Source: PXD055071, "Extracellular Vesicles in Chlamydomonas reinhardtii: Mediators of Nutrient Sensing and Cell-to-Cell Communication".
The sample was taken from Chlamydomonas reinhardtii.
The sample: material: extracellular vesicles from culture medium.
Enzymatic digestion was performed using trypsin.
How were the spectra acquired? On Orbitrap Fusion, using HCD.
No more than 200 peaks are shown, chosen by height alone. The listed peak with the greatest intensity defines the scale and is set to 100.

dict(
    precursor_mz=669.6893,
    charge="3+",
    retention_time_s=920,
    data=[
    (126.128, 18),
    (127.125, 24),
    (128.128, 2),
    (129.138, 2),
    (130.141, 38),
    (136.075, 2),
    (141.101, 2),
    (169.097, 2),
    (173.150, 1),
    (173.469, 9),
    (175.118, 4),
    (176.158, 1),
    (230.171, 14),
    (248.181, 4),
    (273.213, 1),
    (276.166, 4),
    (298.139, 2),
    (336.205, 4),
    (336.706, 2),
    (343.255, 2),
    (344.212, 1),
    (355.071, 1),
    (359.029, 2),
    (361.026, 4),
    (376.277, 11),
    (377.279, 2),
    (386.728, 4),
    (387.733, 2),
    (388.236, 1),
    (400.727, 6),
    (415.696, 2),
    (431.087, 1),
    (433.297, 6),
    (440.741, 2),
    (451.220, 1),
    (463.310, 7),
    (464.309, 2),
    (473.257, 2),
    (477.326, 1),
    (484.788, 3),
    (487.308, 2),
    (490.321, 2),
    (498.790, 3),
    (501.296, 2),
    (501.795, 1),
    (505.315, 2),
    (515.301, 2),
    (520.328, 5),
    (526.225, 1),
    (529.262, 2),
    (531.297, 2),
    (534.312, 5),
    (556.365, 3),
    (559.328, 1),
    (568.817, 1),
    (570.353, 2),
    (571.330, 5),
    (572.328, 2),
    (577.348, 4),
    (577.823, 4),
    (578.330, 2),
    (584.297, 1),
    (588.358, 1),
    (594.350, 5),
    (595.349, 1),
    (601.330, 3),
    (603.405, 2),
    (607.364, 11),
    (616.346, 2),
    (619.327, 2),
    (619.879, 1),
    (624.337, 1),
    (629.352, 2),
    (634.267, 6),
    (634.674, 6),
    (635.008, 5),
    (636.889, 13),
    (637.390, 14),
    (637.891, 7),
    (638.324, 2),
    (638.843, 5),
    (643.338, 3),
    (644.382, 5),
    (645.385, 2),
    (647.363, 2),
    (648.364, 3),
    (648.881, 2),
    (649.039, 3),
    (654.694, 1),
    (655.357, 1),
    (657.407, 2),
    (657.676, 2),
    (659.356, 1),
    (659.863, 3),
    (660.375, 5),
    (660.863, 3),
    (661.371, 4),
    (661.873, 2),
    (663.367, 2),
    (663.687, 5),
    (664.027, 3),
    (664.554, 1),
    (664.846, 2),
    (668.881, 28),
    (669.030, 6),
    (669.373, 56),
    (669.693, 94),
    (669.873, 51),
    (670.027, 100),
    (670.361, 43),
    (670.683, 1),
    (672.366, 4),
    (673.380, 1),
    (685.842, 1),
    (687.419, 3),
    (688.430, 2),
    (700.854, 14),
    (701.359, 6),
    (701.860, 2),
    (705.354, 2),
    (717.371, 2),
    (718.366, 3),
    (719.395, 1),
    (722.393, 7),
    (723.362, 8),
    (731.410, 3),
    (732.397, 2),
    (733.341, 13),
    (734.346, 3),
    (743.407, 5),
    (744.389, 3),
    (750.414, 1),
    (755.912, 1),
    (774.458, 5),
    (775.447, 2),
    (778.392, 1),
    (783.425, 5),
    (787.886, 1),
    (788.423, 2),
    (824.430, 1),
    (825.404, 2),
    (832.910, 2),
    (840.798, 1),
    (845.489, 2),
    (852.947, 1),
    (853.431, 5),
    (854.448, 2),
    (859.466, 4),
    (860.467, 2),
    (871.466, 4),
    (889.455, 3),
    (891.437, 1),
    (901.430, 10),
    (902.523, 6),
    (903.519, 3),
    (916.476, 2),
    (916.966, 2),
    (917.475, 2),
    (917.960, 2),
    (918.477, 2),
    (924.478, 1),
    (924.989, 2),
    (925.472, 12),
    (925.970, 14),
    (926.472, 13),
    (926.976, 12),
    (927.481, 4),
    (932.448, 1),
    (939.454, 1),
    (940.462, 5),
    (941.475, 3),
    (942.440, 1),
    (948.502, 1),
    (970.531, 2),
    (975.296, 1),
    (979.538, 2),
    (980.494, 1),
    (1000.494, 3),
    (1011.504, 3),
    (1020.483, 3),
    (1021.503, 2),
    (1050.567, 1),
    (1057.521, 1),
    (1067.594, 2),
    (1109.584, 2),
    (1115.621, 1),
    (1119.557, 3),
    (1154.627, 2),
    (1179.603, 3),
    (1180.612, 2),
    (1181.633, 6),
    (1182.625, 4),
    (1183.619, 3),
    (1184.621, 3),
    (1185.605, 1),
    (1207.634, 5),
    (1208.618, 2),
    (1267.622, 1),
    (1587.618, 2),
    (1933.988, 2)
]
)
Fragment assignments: 126.128 tag reporter, 127.125 tag reporter, 128.128 tag reporter, 129.138 tag reporter, 130.141 tag reporter, 230.171 whole tag, 336.205 b4++, 336.706 b4++ 13C, 343.255 b1, 376.277 y1, 377.279 y1 13C, 400.727 b5++, 433.297 y2, 440.741 b6-NH3++, 498.790 b7++, 520.328 y3, 534.312 b8++, 568.817 b9-H2O++, 577.823 b9++, 607.364 y4, 643.338 b10++, 663.687 p-H2O+++, 664.027 p-H2O+++ 13C, 669.693 p+++, 670.027 p+++ 13C, 670.361 p+++ 13C2, 700.854 b11++, 701.359 b11++ 13C, 701.860 b11++ 13C2, 705.354 y5-NH3, 722.393 y5, 783.425 b5-NH3, 787.886 b13++, 832.910 y14++, 853.431 y6, 940.462 y7, 979.538 b7-NH3, 1011.504 y8, 1050.567 b8-NH3, 1067.594 b8, 1154.627 b9, 1207.634 y10
Candidates: {"[TMT6plex]-IGRDEPVASMDSSGK[TMT6plex]": "98%"}
PTMs: a TMT 6/10/11-plex tag on the N-terminus and a TMT 6/10/11-plex tag on K15
Intensity explained: 44%
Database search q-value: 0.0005
Species: Chlamydomonas reinhardtii
Observed mass: 2006.046 Da
Residues whose order the peaks leave open: G2-D4, P6-V7